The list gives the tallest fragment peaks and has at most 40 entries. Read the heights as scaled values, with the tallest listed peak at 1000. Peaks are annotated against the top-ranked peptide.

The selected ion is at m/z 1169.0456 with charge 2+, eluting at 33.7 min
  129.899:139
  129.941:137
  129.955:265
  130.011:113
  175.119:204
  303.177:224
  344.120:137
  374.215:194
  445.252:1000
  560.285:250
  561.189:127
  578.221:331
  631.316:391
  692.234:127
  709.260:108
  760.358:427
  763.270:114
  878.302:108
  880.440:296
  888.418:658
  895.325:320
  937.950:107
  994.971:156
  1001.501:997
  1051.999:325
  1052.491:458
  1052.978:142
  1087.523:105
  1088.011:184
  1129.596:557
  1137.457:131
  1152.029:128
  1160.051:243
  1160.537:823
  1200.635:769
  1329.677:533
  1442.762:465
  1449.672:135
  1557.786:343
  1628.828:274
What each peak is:
175.119,y1
303.177,y3
374.215,y4
445.252,y5
631.316,y7
760.358,y8
888.418,y9
1001.501,y10
1129.596,y11
1200.635,y12
1329.677,y13
1442.762,y14
1557.786,y15
1628.828,y16
880.440,y17++
937.950,y18++
994.971,y19++
1051.999,y20++
578.221,b5
709.260,b6
895.325,b8
1137.457,b10
1449.672,b13
561.189,b5-NH3
692.234,b6-NH3
763.270,b7-NH3
878.302,b8-NH3
1160.537,precursor-NH3++
344.120,internal NND
Possible peptides:
1) YANNDMADLEAKLQEADAAGAR | 0.99
Elemental formula: C96H153N29O37S
Error: +2.7 ppm
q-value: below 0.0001
Organism: Akkermansia muciniphila
Precursor neutral mass: 2336.077 Da

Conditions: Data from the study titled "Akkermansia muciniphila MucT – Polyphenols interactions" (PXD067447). organism=Akkermansia muciniphila ATCC BAA-835. Conditions of this sample: strain: MucT (ATCC BAA-835); material: cells; medium: basal medium; treatment: vehicle control; time: 21 h. Enzyme: trypsin. Precursors were fragmented using HCD; instrument: Orbitrap Exploris 480.